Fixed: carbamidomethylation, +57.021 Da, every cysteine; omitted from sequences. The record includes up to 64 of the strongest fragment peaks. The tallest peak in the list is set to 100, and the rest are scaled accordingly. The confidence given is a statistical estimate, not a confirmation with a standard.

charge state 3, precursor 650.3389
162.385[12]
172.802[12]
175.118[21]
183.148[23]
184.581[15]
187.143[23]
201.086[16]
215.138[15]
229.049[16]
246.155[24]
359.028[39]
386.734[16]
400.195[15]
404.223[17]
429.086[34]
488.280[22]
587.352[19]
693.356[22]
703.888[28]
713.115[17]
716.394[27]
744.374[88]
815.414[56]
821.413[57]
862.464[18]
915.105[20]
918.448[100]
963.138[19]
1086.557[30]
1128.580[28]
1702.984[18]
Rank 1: LHELAEQPISDEVLEAR
Assignment confidence: 0.99
Molecular formula: C84H137N23O30 | Precursor error: +2.4 ppm | Share of listed intensity explained: 37% | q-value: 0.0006 | Observed mass: 1947.995 Da | Residues whose order the peaks leave open: L1-E6, P8-I9, S10-D11, L14-E15
Annotated peaks:
162.385[12] "?"
172.802[12] "?"
175.118[21] "y1"
183.148[23] "?"
184.581[15] "?"
187.143[23] "?"
201.086[16] "?"
215.138[15] "?"
229.049[16] "?"
246.155[24] "y2"
359.028[39] "?"
386.734[16] "?"
400.195[15] "?"
404.223[17] "?"
429.086[34] "?"
488.280[22] "y4"
587.352[19] "y5"
693.356[22] "b6"
703.888[28] "?"
713.115[17] "?"
716.394[27] "y6"
744.374[88] "?"
815.414[56] "?"
821.413[57] "b7"
862.464[18] "?"
915.105[20] "?"
918.448[100] "y8"
963.138[19] "?"
1086.557[30] "?"
1128.580[28] "y10"
1702.984[18] "?"

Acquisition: Peptides were generated by digestion with trypsin. Instrument and fragmentation method: Orbitrap Fusion Lumos, HCD.